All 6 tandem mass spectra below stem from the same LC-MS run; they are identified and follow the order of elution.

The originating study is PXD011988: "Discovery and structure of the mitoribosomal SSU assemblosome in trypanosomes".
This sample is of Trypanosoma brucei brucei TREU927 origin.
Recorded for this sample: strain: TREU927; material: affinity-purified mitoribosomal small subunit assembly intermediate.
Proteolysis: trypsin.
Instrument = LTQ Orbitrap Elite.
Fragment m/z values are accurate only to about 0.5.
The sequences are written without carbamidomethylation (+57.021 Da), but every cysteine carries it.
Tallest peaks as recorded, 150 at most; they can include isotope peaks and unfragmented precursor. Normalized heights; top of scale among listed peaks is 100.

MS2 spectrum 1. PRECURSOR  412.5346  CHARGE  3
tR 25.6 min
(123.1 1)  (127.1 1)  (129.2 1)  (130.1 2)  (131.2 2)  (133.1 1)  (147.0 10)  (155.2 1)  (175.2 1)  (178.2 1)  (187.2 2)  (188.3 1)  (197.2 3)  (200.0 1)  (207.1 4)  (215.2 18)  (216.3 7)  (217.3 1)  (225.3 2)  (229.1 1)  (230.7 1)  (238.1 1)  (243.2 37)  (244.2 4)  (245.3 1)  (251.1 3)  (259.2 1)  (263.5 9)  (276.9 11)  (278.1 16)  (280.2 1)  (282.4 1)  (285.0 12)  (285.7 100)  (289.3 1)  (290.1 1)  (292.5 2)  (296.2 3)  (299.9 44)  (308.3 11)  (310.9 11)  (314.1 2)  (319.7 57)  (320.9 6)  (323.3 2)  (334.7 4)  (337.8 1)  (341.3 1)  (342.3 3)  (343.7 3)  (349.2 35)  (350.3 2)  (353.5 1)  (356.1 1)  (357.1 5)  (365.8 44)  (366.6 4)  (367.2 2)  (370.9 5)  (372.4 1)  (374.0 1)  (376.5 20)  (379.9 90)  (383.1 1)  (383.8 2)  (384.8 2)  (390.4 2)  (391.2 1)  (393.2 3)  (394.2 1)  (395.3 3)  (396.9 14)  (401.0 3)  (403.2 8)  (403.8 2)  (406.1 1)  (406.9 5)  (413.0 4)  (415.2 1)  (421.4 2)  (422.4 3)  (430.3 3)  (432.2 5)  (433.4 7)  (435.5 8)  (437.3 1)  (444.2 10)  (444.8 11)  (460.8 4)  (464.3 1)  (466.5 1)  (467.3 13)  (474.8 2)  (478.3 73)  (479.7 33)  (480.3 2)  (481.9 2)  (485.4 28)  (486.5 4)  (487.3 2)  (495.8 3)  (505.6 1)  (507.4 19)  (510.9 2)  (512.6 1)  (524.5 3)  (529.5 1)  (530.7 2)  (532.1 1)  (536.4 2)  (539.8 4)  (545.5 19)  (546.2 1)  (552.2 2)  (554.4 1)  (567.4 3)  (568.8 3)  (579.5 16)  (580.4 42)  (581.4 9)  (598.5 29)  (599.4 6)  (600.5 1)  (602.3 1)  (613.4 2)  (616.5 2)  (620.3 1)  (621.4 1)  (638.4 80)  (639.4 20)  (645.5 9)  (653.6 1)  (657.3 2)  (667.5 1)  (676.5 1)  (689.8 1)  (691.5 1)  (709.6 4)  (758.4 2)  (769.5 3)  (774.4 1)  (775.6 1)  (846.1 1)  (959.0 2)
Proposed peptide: FHSLLCEAMK, 99%
Calculated mass: 1234.5839 Da
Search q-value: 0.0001
Order not fixed by the main ion series: F1-H2, S3-L4
What each peak is: y1 = 147.0; y2 = 278.1; y3 = 349.2; y4 = 478.3; y5 = 638.4; y5^2 = 319.7; y6^2 = 376.5; b2 = 285.0; b4 = 485.4; b4^2 = 243.2; b5 = 598.5; b5^2 = 299.9; b6^2 = 379.9; b7^2 = 444.2; b8^2 = 479.7; b9^2 = 545.5; y5-H2O^2 = 310.9; b4-H2O or y8-H2O^2 = 467.3; y3 iso1 = 350.3; b4 iso1 = 486.5; b5 iso1 = 599.4; y5 iso1 = 639.4

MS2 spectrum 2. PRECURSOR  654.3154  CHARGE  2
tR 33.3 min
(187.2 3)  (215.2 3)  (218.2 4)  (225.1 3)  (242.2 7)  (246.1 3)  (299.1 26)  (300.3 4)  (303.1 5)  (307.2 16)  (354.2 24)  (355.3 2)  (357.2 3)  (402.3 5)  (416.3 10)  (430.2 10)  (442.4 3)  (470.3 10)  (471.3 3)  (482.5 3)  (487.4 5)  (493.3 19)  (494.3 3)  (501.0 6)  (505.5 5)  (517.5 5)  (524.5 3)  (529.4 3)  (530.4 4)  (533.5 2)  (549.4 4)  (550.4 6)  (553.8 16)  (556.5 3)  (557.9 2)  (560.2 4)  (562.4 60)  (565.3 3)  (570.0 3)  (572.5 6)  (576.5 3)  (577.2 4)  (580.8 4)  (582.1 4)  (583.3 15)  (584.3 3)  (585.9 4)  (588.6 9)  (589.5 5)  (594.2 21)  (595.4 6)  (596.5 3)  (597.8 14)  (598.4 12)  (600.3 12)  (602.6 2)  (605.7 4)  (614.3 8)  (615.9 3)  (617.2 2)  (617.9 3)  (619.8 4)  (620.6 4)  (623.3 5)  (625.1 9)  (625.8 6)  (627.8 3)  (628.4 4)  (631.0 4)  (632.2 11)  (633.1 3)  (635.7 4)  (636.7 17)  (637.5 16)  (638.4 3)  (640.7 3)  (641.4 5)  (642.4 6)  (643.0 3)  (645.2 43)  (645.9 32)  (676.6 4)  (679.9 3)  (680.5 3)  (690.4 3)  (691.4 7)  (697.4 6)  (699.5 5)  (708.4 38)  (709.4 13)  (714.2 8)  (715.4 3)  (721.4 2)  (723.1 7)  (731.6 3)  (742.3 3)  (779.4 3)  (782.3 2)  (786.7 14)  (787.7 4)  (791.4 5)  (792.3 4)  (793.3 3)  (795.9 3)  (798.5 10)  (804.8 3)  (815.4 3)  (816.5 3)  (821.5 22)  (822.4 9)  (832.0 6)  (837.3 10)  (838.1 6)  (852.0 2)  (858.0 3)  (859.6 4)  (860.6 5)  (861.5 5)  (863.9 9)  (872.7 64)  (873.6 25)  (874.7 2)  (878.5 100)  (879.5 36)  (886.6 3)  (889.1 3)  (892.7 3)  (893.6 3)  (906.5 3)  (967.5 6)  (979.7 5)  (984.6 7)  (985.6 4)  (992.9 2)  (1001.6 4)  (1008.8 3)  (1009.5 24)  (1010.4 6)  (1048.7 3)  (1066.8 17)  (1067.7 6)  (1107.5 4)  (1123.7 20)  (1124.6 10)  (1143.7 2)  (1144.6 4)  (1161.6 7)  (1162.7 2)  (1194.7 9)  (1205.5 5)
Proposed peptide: IANMGLNTWCK, 99%
Calculated mass: 1306.6162 Da
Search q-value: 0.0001
Order not fixed by the main ion series: none
What each peak is: y2 = 307.2; y3 = 493.3; y4 = 594.2; y5 = 708.4; y6 = 821.5; y7 = 878.5; y8 = 1009.5; y9 = 1123.7; y9^2 = 562.4; y10 = 1194.7; y10^2 = 597.8; b3 = 299.1; b4 = 430.2; b5 = 487.4; b6 = 600.3; b8 = 815.4; b9 = 1001.6; b10 = 1161.6; y7-NH3 = 861.5; b5-NH3 = 470.3; b6-NH3 = 583.3; b7-NH3 = 697.4; b8-NH3 = 798.5; b10-H2O = 1143.7; b10-NH3 = 1144.6; parent-H2O^2 = 645.2; b5-NH3 iso1 = 471.3; y3 iso1 = 494.3; b6-NH3 iso1 = 584.3; y4 iso1 = 595.4; y5 iso1 = 709.4; y6 iso1 = 822.4; y7 iso1 = 879.5; y8 iso1 = 1010.4; y9 iso1 = 1124.6; b10 iso1 = 1162.7

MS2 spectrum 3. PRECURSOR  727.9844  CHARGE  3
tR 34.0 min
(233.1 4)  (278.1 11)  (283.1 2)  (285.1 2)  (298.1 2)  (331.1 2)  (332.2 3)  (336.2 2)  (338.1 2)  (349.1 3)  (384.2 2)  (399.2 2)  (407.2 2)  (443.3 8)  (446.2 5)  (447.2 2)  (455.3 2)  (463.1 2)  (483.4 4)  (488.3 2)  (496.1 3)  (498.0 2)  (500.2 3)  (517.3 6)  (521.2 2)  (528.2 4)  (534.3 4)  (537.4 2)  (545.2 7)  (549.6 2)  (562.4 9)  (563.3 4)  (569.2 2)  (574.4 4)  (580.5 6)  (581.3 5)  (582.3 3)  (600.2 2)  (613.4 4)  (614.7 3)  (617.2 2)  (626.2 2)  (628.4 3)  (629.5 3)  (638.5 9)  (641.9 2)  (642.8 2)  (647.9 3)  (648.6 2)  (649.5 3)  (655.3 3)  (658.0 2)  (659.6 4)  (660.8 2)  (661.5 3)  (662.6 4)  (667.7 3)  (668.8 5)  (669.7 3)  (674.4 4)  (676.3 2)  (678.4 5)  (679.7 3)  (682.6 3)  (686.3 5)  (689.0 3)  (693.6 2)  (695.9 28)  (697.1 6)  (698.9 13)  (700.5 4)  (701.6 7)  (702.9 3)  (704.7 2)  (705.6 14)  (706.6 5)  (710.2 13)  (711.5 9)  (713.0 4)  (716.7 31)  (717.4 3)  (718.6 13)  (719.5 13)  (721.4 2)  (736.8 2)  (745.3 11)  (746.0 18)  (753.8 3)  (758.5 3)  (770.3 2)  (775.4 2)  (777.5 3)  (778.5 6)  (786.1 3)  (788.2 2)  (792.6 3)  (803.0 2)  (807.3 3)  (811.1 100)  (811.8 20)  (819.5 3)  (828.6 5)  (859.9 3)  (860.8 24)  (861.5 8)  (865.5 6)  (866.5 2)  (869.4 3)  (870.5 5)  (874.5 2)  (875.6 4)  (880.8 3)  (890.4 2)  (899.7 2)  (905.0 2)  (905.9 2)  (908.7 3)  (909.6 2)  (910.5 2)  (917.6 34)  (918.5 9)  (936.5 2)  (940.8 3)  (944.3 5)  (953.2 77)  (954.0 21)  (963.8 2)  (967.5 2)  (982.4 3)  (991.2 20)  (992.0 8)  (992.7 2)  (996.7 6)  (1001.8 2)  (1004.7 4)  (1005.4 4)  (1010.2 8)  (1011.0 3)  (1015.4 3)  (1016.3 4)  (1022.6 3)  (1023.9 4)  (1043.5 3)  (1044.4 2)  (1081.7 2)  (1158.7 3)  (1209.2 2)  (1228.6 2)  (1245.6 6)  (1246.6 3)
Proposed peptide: YNANVMVDDSHASGFMGPGGR, 99%
Calculated mass: 2180.9368 Da
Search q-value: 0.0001
Order not fixed by the main ion series: Y1-N2, S10-H11, G17-R21
What each peak is: y5 = 443.3; y6 = 574.4; y7 = 721.4; y8 = 778.5; y9 = 865.5; y10 = 936.5; y13^2 = 638.5; y14^2 = 695.9; y15^2 = 745.3; y16^2 = 811.1; y17^2 = 860.8; y18^2 = 917.6; y19^2 = 953.2; b2 = 278.1; b3 = 349.1; b5 = 562.4; b9 = 1022.6; b16-H2O^2 = 861.5; b5 iso1 = 563.3; y9 iso1 = 866.5

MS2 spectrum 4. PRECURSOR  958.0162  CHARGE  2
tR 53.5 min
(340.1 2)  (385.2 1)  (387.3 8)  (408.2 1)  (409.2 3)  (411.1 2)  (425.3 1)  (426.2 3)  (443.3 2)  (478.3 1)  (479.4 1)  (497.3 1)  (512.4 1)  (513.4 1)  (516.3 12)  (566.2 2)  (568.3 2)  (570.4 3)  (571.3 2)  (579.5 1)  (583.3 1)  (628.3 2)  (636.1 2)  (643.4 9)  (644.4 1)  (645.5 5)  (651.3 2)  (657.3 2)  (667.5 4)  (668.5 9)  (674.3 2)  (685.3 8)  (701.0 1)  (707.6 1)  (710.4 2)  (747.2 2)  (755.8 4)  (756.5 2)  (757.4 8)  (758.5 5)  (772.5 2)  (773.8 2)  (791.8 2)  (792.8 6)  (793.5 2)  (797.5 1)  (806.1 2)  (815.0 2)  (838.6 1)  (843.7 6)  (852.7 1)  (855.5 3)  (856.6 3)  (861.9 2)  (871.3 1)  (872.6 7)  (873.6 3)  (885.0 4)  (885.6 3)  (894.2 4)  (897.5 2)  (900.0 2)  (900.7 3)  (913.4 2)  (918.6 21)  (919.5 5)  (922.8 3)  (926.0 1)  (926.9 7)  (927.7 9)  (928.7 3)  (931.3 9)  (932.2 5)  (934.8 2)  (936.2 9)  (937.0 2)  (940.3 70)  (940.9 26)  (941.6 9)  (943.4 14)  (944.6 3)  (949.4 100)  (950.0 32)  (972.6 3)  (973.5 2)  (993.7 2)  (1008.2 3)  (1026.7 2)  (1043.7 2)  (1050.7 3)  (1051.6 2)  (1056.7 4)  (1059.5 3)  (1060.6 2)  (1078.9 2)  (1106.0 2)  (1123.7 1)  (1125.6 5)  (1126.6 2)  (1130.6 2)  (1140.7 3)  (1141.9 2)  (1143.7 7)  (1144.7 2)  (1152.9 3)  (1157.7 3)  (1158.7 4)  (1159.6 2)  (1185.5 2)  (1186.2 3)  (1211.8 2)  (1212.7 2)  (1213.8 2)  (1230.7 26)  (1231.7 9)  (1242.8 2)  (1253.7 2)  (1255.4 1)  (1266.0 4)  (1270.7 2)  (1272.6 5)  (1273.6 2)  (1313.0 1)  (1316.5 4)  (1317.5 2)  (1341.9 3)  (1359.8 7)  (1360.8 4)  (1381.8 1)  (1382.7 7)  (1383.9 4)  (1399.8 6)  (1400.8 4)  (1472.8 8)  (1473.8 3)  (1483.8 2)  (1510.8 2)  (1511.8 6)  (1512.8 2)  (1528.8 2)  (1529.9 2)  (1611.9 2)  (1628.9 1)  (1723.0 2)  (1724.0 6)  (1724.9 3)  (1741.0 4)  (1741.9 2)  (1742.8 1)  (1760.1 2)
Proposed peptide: QTGRLESSLANIEEVLR, 99%
Calculated mass: 1914.0171 Da
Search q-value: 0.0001
Order not fixed by the main ion series: Q1-R4, V15-L16
What each peak is: y3 = 387.3; y4 = 516.3; y5 = 645.5; y6 = 758.5; y7 = 872.6; y8 = 943.4; y9 = 1056.7; y10 = 1143.7; y11 = 1230.7; y12 = 1359.8; y13 = 1472.8; b6 = 685.3; b9 = 972.6; b10 = 1043.7; b11 = 1157.7; b13 = 1399.8; b14 = 1528.8; b16 = 1741.0; y7-NH3 = 855.5; y10-H2O = 1125.6; y11-NH3 = 1213.8; y14-NH3 = 1611.9; b4-NH3 = 426.2; b6-H2O = 667.5; b6-NH3 = 668.5; b11-NH3 = 1140.7; b13-NH3 = 1382.7; b14-NH3 = 1511.8; b16-NH3 = 1724.0; a6 = 657.3; parent-H2O^2 = 949.4; y7 iso1 = 873.6; b9 iso1 = 973.5; b11-NH3 iso1 = 1141.9; y10 iso1 = 1144.7; y11 iso1 = 1231.7; y12 iso1 = 1360.8; b13-NH3 iso1 = 1383.9; b13 iso1 = 1400.8; y13 iso1 = 1473.8; b14-NH3 iso1 = 1512.8; b14 iso1 = 1529.9; b16-NH3 iso1 = 1724.9; b16 iso1 = 1741.9

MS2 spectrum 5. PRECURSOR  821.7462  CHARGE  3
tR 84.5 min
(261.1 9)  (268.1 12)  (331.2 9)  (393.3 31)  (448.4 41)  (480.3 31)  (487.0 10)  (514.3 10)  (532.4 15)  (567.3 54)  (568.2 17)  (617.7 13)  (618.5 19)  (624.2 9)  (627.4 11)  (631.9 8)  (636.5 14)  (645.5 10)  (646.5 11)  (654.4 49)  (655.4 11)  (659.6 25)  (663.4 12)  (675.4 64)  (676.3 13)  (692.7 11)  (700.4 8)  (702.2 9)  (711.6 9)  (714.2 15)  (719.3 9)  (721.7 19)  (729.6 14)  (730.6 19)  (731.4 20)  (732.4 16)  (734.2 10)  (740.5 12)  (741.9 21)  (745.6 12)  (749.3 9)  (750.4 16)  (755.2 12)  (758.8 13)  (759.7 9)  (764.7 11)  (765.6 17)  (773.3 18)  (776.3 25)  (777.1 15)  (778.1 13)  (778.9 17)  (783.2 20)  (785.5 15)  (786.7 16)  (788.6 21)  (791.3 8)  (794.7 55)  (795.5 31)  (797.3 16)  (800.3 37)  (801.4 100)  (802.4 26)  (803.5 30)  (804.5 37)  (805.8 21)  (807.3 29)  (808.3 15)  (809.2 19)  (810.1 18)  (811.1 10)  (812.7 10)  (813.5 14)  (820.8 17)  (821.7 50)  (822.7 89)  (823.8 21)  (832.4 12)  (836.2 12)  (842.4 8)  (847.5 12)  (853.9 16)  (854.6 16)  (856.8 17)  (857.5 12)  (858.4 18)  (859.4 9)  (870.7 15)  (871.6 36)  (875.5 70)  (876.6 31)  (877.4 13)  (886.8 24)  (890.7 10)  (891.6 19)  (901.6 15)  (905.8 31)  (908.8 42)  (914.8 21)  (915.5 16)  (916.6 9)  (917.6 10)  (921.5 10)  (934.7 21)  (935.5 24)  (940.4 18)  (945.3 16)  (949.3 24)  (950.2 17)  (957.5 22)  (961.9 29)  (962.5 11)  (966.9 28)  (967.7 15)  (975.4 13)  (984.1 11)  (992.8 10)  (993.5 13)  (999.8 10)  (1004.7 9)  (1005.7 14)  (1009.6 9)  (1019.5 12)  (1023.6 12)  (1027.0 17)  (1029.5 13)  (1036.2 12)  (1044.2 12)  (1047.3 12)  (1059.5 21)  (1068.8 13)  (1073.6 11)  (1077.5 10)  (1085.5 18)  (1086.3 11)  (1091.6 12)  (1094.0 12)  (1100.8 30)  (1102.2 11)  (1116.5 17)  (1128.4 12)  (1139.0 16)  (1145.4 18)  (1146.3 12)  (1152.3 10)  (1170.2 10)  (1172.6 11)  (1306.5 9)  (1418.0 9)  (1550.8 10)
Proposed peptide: VVNGYADGVPSLYVDLFSSSFAR, 99%
Calculated mass: 2462.2118 Da
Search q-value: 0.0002
Order not fixed by the main ion series: V1-D7, P10-S11, Y13-V14, D15-L16, F21-A22
What each peak is: y3 = 393.3; y4 = 480.3; y5 = 567.3; y6 = 654.4; y7 = 801.4; y9 = 1029.5; y11^2 = 646.5; y14^2 = 794.7; b7 = 719.3; b8 = 776.3; b9 = 875.5; b11 = 1059.5; b12 = 1172.6; b17^2 = 905.8; b19^2 = 992.8; b20^2 = 1036.2; b22^2 = 1145.4; b9-H2O = 857.5; b9-NH3 = 858.4; b21-H2O^2 = 1100.8; y5 iso1 = 568.2; y6 iso1 = 655.4; b8 iso1 = 777.1; y7 iso1 = 802.4; b9-NH3 iso1 = 859.4; b9 iso1 = 876.6

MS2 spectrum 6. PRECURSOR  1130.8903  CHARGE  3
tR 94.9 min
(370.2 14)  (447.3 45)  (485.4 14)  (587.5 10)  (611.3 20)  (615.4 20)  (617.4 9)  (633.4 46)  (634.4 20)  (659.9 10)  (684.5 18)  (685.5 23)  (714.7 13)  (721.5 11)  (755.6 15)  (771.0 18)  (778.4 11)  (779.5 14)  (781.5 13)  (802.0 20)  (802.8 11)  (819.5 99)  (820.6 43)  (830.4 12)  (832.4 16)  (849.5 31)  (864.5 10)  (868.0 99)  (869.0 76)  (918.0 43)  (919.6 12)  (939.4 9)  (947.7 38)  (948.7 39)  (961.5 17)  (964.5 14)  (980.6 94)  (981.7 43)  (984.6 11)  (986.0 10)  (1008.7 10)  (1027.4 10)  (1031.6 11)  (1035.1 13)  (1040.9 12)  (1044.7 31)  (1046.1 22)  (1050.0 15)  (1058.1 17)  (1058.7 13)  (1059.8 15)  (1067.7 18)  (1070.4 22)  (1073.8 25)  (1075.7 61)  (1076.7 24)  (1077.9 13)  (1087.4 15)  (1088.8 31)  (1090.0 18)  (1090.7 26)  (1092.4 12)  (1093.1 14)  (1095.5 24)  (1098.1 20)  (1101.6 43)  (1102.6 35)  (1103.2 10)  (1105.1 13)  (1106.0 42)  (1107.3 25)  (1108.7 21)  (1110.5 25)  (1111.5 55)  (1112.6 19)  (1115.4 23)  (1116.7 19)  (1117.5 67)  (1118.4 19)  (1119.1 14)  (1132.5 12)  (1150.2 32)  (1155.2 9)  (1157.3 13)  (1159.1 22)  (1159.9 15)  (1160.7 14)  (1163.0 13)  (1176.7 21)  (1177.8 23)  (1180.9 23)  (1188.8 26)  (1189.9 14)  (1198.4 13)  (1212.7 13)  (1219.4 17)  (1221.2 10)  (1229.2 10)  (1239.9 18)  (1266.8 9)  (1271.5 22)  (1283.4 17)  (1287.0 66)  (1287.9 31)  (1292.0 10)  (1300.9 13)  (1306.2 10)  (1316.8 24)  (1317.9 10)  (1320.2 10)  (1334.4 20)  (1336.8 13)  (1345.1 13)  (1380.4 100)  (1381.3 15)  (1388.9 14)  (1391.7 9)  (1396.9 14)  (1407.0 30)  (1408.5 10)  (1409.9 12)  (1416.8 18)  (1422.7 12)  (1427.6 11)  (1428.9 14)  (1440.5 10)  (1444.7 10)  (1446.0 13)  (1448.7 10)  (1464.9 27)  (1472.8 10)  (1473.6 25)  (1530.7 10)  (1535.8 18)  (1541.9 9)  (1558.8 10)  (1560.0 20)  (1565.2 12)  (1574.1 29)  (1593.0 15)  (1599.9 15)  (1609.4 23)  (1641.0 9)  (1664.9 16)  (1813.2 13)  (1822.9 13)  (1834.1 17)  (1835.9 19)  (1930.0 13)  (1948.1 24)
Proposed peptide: VQGPNPQQMPVTEEQAVIQQLQQWWNSAR, 99%
Calculated mass: 3389.6575 Da
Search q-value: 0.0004
Order not fixed by the main ion series: V1-Q7, P10-V11, T12-E14, V17-I18, Q20-L21, N26-R29
What each peak is: y4 = 447.3; y5 = 633.4; y6 = 819.5; y7 = 947.7; y8 = 1075.7; y10 = 1316.8; y11 = 1444.7; y14^2 = 864.5; b7 = 721.5; b8 = 849.5; b9 = 980.6; b11 = 1176.7; b14 = 1535.8; b16^2 = 868.0; b23^2 = 1287.0; b25^2 = 1472.8; y5-H2O = 615.4; b15^2 or b8-NH3 = 832.4; y5 iso1 = 634.4; y6 iso1 = 820.6; b9 iso1 = 981.7; y8 iso1 = 1076.7; y10 iso1 = 1317.9